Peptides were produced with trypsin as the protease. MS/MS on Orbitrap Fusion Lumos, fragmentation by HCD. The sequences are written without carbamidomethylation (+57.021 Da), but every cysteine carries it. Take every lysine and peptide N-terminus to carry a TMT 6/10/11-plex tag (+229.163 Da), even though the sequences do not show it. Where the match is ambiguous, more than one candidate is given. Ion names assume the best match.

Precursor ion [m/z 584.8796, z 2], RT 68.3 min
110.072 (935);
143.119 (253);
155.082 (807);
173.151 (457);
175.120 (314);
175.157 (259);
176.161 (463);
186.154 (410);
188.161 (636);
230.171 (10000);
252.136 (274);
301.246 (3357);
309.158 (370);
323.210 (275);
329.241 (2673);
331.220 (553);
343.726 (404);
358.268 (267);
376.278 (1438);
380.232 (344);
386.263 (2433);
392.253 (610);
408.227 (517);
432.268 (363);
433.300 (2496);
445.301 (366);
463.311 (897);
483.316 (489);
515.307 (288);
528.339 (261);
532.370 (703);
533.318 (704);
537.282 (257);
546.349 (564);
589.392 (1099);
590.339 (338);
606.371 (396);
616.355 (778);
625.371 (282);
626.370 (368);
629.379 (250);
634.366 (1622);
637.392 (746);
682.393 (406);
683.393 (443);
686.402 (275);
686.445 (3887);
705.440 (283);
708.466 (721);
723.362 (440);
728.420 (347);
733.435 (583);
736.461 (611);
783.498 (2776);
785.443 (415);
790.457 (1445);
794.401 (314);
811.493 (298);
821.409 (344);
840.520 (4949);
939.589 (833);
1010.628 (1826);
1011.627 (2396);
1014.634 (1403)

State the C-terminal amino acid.
K = lysine.

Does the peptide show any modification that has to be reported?
No, nothing to report.

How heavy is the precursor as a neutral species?
1167.745 Da, where the mass equals 2 times (m/z − 1.00728).

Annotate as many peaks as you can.
230.171 [tag ion], 840.520 [y7], 686.445 [y5], 301.246 [a1], 783.498 [y6], 329.241 [b1], 433.300 [y2], 386.263 [b2], 376.278 [y1], 589.392 [y4], 155.082 [GP internal], 637.392 [b5], 708.466 [a6], 532.370 [y3], 736.461 [b6], 392.253 [y6++], 408.227 [PPGVG internal], 483.316 [b3], 343.726 [y5++], 309.158 [GPPG internal], 252.136 [GPP internal], 358.268 [a2]

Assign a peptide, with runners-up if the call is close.
VGPPGVGK
Confidence: firm
Also possible: none found